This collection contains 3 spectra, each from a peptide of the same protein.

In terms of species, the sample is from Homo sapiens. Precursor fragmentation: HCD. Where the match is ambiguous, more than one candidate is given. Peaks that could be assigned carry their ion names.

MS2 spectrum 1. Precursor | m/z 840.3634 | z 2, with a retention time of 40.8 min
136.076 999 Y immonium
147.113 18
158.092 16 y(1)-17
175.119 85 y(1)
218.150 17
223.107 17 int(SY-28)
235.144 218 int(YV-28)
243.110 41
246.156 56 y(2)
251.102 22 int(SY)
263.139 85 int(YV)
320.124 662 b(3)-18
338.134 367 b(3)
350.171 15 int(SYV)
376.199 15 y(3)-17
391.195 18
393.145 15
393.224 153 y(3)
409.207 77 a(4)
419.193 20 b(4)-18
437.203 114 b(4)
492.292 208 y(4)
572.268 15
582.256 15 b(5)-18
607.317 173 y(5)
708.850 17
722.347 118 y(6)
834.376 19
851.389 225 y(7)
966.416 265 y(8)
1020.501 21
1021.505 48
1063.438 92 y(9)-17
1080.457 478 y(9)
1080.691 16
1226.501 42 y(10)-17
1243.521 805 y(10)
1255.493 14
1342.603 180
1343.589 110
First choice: SSYVYNDEDDVFAR - 99%

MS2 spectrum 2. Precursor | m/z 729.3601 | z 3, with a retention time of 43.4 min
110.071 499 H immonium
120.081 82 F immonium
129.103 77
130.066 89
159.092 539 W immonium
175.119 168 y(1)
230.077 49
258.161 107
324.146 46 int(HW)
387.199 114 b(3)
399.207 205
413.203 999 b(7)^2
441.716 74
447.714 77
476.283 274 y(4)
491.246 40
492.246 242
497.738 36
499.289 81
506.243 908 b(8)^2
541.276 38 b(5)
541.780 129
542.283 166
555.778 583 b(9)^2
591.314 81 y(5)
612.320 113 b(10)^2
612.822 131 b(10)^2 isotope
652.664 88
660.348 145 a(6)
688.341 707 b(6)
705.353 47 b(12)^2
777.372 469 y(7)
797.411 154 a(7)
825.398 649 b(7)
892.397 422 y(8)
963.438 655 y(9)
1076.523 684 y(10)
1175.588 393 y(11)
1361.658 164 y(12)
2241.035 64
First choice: RTEPGFHWVIADGEDTTVR - 99%

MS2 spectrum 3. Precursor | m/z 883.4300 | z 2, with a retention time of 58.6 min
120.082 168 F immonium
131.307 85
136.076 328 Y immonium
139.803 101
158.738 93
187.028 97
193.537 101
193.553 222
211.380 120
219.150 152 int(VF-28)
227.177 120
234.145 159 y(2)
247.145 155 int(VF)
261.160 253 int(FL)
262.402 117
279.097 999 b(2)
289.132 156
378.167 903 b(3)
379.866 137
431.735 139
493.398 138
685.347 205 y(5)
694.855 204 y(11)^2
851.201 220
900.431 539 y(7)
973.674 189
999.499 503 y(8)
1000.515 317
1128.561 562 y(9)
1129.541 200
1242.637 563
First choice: YDVFLEVSQHWQSK - 99%

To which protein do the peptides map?
Deoxyribonuclease-1-like 1 (DNASE1L1, P49184).

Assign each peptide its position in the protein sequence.
SSYVYNDEDDVFAR (112-125), YDVFLEVSQHWQSK (162-175), RTEPGFHWVIADGEDTTVR (201-219).

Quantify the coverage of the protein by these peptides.
16%, that is 47 of 302 residues.